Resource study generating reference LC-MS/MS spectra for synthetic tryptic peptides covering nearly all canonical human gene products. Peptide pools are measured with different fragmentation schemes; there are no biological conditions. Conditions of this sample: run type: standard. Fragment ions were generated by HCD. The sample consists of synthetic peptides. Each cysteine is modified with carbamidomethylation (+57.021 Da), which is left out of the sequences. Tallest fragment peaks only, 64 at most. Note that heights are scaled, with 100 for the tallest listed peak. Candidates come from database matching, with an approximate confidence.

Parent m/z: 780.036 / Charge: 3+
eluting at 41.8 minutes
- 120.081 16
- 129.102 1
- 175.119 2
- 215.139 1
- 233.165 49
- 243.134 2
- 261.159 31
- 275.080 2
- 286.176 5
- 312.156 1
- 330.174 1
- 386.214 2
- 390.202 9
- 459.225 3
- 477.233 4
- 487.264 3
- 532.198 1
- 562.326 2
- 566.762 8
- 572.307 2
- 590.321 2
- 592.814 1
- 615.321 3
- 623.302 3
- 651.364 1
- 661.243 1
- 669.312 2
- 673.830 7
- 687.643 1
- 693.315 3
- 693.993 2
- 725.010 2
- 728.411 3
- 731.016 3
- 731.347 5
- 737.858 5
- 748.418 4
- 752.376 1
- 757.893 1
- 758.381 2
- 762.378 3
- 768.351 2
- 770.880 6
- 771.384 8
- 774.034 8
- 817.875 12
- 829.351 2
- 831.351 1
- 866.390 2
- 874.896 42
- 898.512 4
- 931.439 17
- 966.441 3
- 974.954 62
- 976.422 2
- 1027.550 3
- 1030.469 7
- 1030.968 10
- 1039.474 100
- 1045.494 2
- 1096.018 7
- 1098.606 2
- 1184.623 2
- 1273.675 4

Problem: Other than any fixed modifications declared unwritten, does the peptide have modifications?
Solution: Nope.

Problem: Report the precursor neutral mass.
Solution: First m/z − 1.00728, then × 3: 2337.086 Da.

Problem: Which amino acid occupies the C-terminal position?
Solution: Arginine, R.

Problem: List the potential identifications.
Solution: FLESLNCQTIRFCTYTER [near certain]

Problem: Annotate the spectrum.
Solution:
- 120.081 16 Imm-F
- 129.102 1 ?
- 175.119 2 y1
- 215.139 1 internal TI
- 233.165 49 a2
- 243.134 2 internal LE
- 261.159 31 b2
- 275.080 2 internal NC
- 286.176 5 ?
- 312.156 1 ?
- 330.174 1 ?
- 386.214 2 ?
- 390.202 9 b3
- 459.225 3 b4-H2O
- 477.233 4 b4
- 487.264 3 ?
- 532.198 1 ?
- 562.326 2 a5
- 566.762 8 y8 2+
- 572.307 2 b5-H2O
- 590.321 2 b5
- 592.814 1 ?
- 615.321 3 ?
- 623.302 3 y9 2+
- 651.364 1 ?
- 661.243 1 ?
- 669.312 2 ?
- 673.830 7 y10 2+
- 687.643 1 ?
- 693.315 3 y16 3+
- 693.993 2 ?
- 725.010 2 ?
- 728.411 3 ?
- 731.016 3 y17 3+
- 731.347 5 y17 3+ iso1
- 737.858 5 y11 2+
- 748.418 4 ?
- 752.376 1 ?
- 757.893 1 ?
- 758.381 2 ?
- 762.378 3 ?
- 768.351 2 ?
- 770.880 6 ?
- 771.384 8 ?
- 774.034 8 precursor-H2O 3+
- 817.875 12 y12 2+
- 829.351 2 y6
- 831.351 1 ?
- 866.390 2 y13-NH3 2+
- 874.896 42 y13 2+
- 898.512 4 ?
- 931.439 17 y14 2+
- 966.441 3 y15-NH3 2+
- 974.954 62 y15 2+
- 976.422 2 y7
- 1027.550 3 ?
- 1030.469 7 y16-H2O 2+
- 1030.968 10 y16-NH3 2+
- 1039.474 100 y16 2+
- 1045.494 2 ?
- 1096.018 7 y17 2+
- 1098.606 2 ?
- 1184.623 2 ?
- 1273.675 4 ?